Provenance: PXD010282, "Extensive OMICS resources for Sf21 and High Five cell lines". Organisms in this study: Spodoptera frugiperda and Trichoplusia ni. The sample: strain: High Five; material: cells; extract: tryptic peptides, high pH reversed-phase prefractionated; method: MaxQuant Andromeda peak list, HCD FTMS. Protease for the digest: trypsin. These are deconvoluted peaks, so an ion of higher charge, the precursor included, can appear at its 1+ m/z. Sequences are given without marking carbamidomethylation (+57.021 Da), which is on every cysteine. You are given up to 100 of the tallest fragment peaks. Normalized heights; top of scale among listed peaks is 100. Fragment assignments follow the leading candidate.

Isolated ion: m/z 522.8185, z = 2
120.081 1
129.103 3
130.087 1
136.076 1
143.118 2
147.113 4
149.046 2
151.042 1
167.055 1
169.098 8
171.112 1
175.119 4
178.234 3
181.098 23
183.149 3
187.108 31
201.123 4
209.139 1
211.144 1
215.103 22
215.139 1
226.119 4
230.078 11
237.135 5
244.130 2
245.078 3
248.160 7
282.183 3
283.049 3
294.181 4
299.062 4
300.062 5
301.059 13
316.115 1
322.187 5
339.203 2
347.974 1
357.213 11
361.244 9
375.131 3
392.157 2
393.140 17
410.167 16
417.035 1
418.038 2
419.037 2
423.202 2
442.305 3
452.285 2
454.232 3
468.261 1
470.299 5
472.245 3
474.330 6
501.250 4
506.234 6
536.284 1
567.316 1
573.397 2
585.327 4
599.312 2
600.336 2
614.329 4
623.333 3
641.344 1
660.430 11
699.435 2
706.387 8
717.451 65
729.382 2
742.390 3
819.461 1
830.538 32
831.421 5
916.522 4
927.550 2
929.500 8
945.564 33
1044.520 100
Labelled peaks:
147.113,y1 +K
248.160,y2 +T
361.244,y3 +I
474.330,y4 +I
573.397,y5 +V
660.430,y6 +S
717.451,y7 +G
830.538,y8 +I
945.564,y9 +D
215.103,b2 +VD
472.245,b5 +IGS
129.103,y1-H2O
130.087,y1-NH3
699.435,y7-H2O
927.550,y9-H2O
454.232,b5-H2O
187.108,a2
143.118,internal-IG-CO
171.112,internal-IG
215.139,internal-IT
226.119,internal-GSV-H2O
244.130,internal-GSV
357.213,internal-IGSV
Peptide candidates:
1. VDIGSVIITK	confident
Mods: none; Error: -0.2 ppm; Explained intensity: 44%; Bond coverage: 9 of 9; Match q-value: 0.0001; Observed mass: 1043.622 Da